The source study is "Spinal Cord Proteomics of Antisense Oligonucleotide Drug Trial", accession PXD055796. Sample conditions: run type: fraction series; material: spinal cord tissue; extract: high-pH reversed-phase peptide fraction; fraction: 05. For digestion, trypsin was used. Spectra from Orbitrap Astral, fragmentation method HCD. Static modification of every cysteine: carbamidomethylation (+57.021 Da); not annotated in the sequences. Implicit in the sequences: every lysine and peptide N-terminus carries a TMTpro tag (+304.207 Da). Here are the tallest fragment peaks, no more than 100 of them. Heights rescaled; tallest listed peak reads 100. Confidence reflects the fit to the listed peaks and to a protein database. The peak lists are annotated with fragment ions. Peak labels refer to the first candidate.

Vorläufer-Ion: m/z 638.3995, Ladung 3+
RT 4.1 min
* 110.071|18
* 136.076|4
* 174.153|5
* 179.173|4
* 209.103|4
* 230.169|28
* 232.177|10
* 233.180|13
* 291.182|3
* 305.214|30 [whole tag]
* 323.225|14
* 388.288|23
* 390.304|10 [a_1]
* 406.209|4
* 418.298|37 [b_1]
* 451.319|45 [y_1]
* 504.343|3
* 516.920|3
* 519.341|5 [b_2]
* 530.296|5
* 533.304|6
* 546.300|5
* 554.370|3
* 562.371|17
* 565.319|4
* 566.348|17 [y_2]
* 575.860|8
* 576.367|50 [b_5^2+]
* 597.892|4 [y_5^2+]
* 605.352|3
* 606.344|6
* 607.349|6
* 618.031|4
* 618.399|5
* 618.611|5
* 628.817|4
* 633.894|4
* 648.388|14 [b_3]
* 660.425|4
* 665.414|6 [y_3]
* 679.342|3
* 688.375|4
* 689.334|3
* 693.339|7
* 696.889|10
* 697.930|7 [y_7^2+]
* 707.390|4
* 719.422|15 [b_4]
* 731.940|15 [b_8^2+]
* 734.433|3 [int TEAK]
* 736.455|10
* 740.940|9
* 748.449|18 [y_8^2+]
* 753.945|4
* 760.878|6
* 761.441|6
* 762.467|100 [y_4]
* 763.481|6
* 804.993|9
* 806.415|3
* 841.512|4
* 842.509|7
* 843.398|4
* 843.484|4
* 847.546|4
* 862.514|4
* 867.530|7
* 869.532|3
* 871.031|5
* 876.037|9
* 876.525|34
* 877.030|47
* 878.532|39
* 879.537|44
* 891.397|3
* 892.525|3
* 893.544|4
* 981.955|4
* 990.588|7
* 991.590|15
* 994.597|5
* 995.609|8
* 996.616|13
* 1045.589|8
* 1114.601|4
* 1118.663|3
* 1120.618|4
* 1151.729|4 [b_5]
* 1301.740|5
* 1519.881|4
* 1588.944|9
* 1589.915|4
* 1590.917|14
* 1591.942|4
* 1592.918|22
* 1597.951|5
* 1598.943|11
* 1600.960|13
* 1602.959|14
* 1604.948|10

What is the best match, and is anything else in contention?
LTEAKPVDK (prob. 99%)

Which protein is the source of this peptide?
Large ribosomal subunit protein bL12m (MRPL12, P52815), residues 134 to 142.

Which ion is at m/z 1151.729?
The peak at m/z 1151.729 is the ion b_5, which here means the first 5 residues (LTEAK), charge 1+.

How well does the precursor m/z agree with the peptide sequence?
Taking 638.4011 as the calculated m/z, the error equals -2.5 ppm.